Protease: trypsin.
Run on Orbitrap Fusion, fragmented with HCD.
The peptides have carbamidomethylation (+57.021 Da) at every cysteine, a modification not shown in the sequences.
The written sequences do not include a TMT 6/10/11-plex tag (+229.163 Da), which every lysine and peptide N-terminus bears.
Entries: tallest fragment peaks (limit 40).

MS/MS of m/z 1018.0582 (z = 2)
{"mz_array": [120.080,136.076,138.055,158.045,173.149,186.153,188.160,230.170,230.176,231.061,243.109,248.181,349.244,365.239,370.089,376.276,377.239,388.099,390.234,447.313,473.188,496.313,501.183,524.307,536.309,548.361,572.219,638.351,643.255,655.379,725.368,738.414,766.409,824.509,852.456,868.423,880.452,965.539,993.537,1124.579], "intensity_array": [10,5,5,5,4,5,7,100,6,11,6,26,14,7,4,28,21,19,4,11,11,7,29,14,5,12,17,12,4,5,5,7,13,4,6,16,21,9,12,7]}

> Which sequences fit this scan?
FFNQNIMSYITAK [firm, 99%]

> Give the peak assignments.
imm. F (120.080), imm. Y (136.076), tag ion (230.170), a1 (349.244), y1 (376.276), b1 (377.239), y2 (447.313), a2 (496.313), b2 (524.307), y3 (548.361), b3 (638.351), a4 (738.414), b4 (766.409), y5 (824.509), a5 (852.456), b5 (880.452), a6 (965.539), b6 (993.537), b7 (1124.579)

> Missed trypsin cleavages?
No missed cleavages.